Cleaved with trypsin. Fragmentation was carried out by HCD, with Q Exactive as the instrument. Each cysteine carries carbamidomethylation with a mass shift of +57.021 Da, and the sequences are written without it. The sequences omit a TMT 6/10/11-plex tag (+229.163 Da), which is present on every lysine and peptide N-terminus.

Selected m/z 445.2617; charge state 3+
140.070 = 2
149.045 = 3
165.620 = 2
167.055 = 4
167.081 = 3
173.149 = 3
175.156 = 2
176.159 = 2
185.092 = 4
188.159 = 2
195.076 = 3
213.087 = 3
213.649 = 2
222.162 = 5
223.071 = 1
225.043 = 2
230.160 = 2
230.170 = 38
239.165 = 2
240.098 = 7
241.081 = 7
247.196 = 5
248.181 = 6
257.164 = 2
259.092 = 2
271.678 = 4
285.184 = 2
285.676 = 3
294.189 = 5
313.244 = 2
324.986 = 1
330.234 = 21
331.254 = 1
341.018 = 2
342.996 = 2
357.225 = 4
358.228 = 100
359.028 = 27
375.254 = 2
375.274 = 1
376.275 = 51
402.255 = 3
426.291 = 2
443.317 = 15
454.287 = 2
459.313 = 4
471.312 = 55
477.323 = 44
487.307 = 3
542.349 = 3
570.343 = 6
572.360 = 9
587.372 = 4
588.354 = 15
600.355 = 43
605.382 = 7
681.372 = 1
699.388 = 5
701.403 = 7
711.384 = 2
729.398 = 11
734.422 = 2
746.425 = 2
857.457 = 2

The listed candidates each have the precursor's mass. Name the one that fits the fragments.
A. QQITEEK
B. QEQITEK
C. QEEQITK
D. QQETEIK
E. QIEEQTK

E.

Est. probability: 0.99
Marked peaks: {"y2-H2O^2": 230.16, "intact tag": 230.17, "y2^2": 239.17, "int. EE-H2O": 241.08, "int. EE": 259.09, "y3-H2O^2": 294.19, "a1": 330.23, "b1": 358.23, "y1": 376.28, "a2": 443.32, "b2-NH3": 454.29, "y2-H2O": 459.31, "b2": 471.31, "y2": 477.32, "a3": 572.36, "y3-H2O": 587.37, "y3-NH3": 588.35, "b3": 600.36, "y3": 605.38, "a4": 701.40, "b4-H2O": 711.38, "b4": 729.40, "y4": 734.42, "b5": 857.46}